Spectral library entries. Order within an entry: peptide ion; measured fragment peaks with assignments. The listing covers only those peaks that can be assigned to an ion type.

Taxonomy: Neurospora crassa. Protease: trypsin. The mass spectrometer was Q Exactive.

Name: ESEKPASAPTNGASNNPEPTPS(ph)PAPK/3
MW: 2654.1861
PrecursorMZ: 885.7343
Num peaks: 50
102.056 12 a(1)
129.103 100 y(1)-H2O
141.102 8 int(PA-CO)
147.113 10 y(1)
169.097 15 int(PA)
171.113 19 int(PT-CO)
172.072 4 int(NG)
181.097 9 int(PT-H2O)
184.071 10 int(SN-H2O)
199.074 13 b(2)-H2O
199.108 58 int(PT)
202.082 16 int(SN)
212.103 10 int(NP)
217.081 4 b(2)
226.155 22 y(2)-H2O
227.103 51 int(PE)
229.093 9 int(NN)
238.119 11 int(PAS-H2O)
240.134 29 int(EK-H2O)
244.166 73 y(2)
256.129 14 int(PAS)
258.146 6 int(EK)
313.151 8 int(PTN)
316.126 8 int(SNN)
327.167 17 int(PASA)
328.114 12 b(3)-H2O
346.126 4 b(3)
388.719 8 y(8)-H3PO4++
412.256 57 y(4)
425.202 7 int(PEPT)
433.148 13 int(PS(ph)PA)
437.707 11 y(8)++
456.208 8 b(4)-H2O
550.755 7 y(10)++
576.271 6 b(12)-H2O++
578.331 83 y(6)-H3PO4
585.275 8 b(12)++
624.293 10 b(6)-H2O
676.307 33 y(6)
711.328 8 b(7)-H2O
729.342 4 b(7)
776.432 74 y(8)-H3PO4
782.369 23 b(8)-H2O
800.380 27 b(8)
856.395 30 y(8)-H2O
874.409 32 y(8)
905.472 10 y(9)-H3PO4
1002.528 38 y(10)-H3PO4
1082.491 7 y(10)-H2O
1100.504 25 y(10)
ID confidence: firm

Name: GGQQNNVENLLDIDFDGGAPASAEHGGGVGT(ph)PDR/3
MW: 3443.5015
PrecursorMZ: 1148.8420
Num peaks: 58
101.071 38 Q immonium
110.072 10 H immonium
115.051 20 b(2)
120.081 19 F immonium
129.066 9 int(GA)
141.102 6 int(AP-CO)
169.098 8 int(AP)
175.119 55 y(1)
186.088 8 int(GQ)
200.140 6 int(NL-CO)
201.123 11 int(VE-CO)
215.115 5 a(3)
226.083 8 b(3)-NH3
226.119 6 int(GAP)
228.135 7 int(NL)
229.094 10 int(NN)
229.120 10 int(VE)
243.109 37 b(3)
244.093 6 int(EN)
257.124 12 int(QQ)
327.169 6 int(APAS)
344.148 6 int(DID)
353.154 6 b(4)-H2O
354.140 9 b(4)-NH3
370.173 5 y(3)-NH3
371.167 12 b(4)
387.199 100 y(3)
467.731 7 y(10)-H3PO4++
468.178 9 b(5)-NH3
470.240 10 y(4)-H3PO4
485.214 7 b(5)
527.258 20 y(5)-H3PO4
582.227 23 b(6)-NH3
593.272 6 int(PASAEH)
599.256 5 b(6)
611.291 7 y(13)-H3PO4++
681.295 18 b(7)-NH3
695.328 43 y(15)-H3PO4++
698.321 8 b(7)
740.370 7 y(8)-H3PO4
744.315 14 y(15)++
787.870 13 y(18)-H3PO4++
797.389 26 y(9)-H3PO4
810.343 6 b(8)-NH3
838.351 7 y(8)
845.388 6 y(19)-H3PO4++
895.367 13 y(9)
918.921 7 y(20)-H3PO4++
934.453 17 y(10)-H3PO4
976.433 7 y(21)-H3PO4++
1032.442 6 y(10)
1037.473 5 b(10)-NH3
1063.491 8 y(11)-H3PO4
1134.537 5 y(12)-H3PO4
1221.569 8 y(13)-H3PO4
1389.649 26 y(15)-H3PO4
1487.637 8 y(15)
1574.720 8 y(18)-H3PO4
ID confidence: firm